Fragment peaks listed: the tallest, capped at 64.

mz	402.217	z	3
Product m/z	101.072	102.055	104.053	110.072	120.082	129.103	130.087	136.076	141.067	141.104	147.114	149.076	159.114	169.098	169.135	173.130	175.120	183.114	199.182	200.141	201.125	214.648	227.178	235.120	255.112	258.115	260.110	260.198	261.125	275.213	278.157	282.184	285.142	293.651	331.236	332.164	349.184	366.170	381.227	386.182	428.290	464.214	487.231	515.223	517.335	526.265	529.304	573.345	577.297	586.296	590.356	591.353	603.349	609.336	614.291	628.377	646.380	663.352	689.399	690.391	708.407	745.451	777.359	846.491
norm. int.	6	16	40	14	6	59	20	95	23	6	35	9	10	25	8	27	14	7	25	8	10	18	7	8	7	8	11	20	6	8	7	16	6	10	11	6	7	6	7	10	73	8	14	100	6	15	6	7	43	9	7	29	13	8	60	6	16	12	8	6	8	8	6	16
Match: DRNEVYPALK
How sure: 0.99
Chemical formula: C53H85N15O17
Monoisotopic mass: 1203.6248 Da
Intensity explained: 58%
Cleavages seen: 7 of 9
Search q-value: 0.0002
Protein match: UPF0229 protein ABC1477 (DEACI_1901, A0A8S0XWT2)
Residues whose order the peaks leave open: D1-N3
Fragment annotation: [(102.055, "Imm-E"), (129.103, "y1-H2O"), (130.087, "y1-NH3"), (136.076, "Imm-Y"), (141.104, "int PA-CO"), (147.114, "y1"), (169.098, "int PA"), (214.648, "y4++"), (255.112, "b2-NH3"), (258.115, "b4++"), (260.198, "y2"), (261.125, "int YP"), (282.184, "int PAL"), (331.236, "y3"), (332.164, "int YPA"), (386.182, "b3"), (428.290, "y4"), (487.231, "a4"), (515.223, "b4"), (586.296, "a5"), (591.353, "y5"), (614.291, "b5"), (777.359, "b6")]

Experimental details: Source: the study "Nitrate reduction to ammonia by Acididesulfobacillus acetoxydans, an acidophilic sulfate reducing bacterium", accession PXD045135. This sample is of Acididesulfobacillus acetoxydans origin. Recorded for this sample: strain: DSM 29876; material: cells; medium: anoxic basal medium with glycerol and yeast extract; time: mid-exponential phase; treatment: nitrate as electron acceptor (20 mM nitrate). Proteolysis was carried out with trypsin. The peptide ions were fragmented by HCD; the mass spectrometer was Orbitrap Exploris 480.